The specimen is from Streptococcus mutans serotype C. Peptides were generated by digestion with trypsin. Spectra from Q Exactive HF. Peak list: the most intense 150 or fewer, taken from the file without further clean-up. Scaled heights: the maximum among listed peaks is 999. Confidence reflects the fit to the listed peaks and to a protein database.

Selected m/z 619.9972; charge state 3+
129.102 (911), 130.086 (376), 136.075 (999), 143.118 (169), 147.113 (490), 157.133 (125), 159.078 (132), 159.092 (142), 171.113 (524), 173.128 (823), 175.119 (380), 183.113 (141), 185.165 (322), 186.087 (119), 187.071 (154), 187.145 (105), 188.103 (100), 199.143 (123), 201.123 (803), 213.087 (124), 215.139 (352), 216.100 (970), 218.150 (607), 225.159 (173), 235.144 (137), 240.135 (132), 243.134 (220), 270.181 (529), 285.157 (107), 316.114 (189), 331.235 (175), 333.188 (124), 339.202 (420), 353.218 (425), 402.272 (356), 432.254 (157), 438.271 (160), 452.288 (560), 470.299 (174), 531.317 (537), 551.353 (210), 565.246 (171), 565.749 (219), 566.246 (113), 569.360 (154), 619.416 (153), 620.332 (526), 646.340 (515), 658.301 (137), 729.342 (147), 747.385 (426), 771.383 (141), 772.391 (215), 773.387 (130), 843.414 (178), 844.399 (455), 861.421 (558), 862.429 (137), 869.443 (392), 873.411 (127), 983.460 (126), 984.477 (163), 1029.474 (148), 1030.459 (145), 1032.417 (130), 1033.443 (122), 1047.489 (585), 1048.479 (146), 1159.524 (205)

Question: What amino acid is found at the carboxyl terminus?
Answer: Lysine, symbol K.

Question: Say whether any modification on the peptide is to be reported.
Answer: No.

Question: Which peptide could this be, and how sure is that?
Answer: IGVVTVLEGENTDEALAK
Match confidence: confident

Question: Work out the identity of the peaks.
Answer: NT internal (216.100), y1-H2O (129.102), y2-NH3 (201.123), y2 (218.150), y10 (1047.489), b5-H2O (452.288), y8 (861.421), y5 (531.317), b3 (270.181), b2 (171.113), y6 (646.340), y1 (147.113), y8-NH3 (844.399), y7 (747.385), y1-NH3 (130.086), y4 (402.272), LE-CO internal (215.139), LE internal (243.134), b6-H2O (551.353), y11-NH3 (1159.524), EGE internal (316.114), y8-H2O (843.414), y3 (331.235), b5 (470.299), a2 (143.118), EG internal (187.071), b6 (569.360), y10-H2O (1029.474), y10-NH3 (1030.459), y8 13C (862.429), EG-CO internal (159.078), VV internal (199.143), NT-CO internal (188.103)

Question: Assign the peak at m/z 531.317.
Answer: Peak at m/z 531.317, assigned y5: the last 5 residues (EALAK), charge 1+.

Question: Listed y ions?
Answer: y1, y2, y3, y4, y5, y6, y7, y8 and y10.

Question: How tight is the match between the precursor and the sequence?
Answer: Calculated m/z: 619.9983; error: -1.8 ppm.

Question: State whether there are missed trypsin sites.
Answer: None.